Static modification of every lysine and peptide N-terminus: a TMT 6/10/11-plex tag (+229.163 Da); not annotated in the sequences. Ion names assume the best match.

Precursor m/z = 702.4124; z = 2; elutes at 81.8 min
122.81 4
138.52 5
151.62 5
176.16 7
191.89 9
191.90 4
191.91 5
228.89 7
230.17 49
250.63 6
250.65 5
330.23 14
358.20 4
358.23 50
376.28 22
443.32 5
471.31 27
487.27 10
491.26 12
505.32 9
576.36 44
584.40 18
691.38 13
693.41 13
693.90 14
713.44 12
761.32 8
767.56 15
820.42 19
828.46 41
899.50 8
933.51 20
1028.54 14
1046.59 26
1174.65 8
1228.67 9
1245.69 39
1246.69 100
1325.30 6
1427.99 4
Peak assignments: {"y1 +K": 376.28, "y2 +E": 505.32, "y3 +A": 576.36, "y4 +D": 691.38, "y5 +E": 820.42, "y6 +L": 933.51, "y7 +L": 1046.59, "b1 +Q": 358.23, "b2 +L": 471.31, "b3 +L": 584.40, "b4 +E": 713.44, "b5 +D": 828.46, "b6 +A": 899.50, "b7 +E": 1028.54, "a1": 330.23, "a2": 443.32, "parent-H2O^2+": 693.41, "parent-NH3^2+": 693.90, "whole tag": 230.17}
Proposed peptides:
1. QLLEDAEK	secure
Monoisotopic mass: 1402.8073 Da
Precursor mass error: +2.1 ppm
Share of listed intensity explained: 61%
Bonds covered: 7 of 7
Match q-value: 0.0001
From protein: Pyruvate oxidase (spxB, A0AAP8LWI6)
Location: 572-579
Taxon: Lacticaseibacillus rhamnosus

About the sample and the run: The sample originates from Lacticaseibacillus rhamnosus. Protein digestion was performed with trypsin. Fragmentation: HCD.